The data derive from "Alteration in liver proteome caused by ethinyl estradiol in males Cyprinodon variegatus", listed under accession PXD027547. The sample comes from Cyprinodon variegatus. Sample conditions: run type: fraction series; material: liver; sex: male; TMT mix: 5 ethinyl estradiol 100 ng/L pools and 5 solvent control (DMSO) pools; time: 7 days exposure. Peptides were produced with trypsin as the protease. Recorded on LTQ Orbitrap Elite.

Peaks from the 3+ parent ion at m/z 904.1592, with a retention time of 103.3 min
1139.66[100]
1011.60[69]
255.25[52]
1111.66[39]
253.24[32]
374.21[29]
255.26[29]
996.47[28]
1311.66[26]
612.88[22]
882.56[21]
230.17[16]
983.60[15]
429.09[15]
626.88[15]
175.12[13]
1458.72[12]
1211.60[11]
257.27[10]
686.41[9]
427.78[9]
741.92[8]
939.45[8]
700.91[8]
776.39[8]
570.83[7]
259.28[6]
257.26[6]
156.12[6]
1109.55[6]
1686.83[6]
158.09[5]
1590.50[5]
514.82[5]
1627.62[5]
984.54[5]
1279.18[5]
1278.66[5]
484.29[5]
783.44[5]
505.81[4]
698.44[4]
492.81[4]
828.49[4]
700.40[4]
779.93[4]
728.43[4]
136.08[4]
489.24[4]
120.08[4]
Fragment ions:
175.12  y1
374.21  y3
489.24  y4
776.39  y7
939.45  y8
996.47  y9
1109.55  y10
1311.66  y12
1458.72  y13
882.56  b4
1011.60  b5
1139.66  b6
626.88  b7++
700.40  b8++
158.09  y1-NH3
741.92  b9-H2O++
983.60  a5
1111.66  a6
120.08  immonium F
136.08  immonium Y
230.17  cleaved tag
Candidate: (tmt)-GK(tmt)THEQLFTTLGYSSLDQAR 99%
Modified residues: a TMT 6/10/11-plex tag on the N-terminus and a TMT 6/10/11-plex tag on K2
Precursor error: +2.4 ppm
Explained intensity: 60%
Bond coverage: 12 of 19
Source protein: Serpin domain-containing protein (A0A3Q2DLZ7)
Position in protein: 84-103
Taxon: Cyprinodon variegatus
Precursor neutral mass: 2709.456 Da
Stretches of unproven order: G1-H4, S14-L16, Q18-A19